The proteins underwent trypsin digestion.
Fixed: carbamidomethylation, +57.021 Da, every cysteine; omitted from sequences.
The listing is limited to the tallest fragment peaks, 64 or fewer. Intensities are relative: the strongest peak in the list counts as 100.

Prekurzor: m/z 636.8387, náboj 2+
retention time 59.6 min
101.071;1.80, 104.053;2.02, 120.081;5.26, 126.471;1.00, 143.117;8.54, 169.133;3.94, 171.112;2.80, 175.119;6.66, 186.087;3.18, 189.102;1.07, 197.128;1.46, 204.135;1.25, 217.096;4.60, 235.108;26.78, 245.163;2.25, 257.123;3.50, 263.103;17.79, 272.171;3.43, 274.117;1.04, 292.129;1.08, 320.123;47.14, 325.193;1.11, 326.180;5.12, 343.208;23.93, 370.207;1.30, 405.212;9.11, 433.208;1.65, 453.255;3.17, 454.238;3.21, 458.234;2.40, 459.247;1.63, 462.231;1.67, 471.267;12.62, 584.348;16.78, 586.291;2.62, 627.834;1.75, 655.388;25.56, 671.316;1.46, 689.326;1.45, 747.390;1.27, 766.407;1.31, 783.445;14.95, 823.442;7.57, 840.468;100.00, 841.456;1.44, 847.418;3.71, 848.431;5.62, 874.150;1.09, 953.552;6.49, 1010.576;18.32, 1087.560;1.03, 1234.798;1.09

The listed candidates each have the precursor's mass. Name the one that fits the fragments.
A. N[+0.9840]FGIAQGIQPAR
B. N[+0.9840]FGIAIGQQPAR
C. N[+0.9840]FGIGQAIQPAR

C - N[+0.9840]FGIGQAIQPAR. How many b and y ions does each candidate match? 11 for A, 9 for B and 13 for C.

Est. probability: 99%
Peak labels: 101.07 -> immonium Q | 120.08 -> immonium F | 143.12 -> internal-GI-CO | 171.11 -> internal-GI | 175.12 -> y1 | 186.09 -> internal-GQ | 235.11 -> a2 | 257.12 -> internal-GQA | 263.10 -> b2 | 292.13 -> a3 | 320.12 -> b3 | 326.18 -> y3-NH3 | 343.21 -> y3 | 370.21 -> internal-IGQA | 405.21 -> a4 | 433.21 -> b4 | 453.26 -> y4-H2O | 454.24 -> y4-NH3 | 471.27 -> y4 | 584.35 -> y5 | 627.83 -> parent-H2O++ | 655.39 -> y6 | 671.32 -> b7-H2O | 689.33 -> b7 | 783.45 -> y7 | 823.44 -> y8-NH3 | 840.47 -> y8 | 953.55 -> y9 | 1010.58 -> y10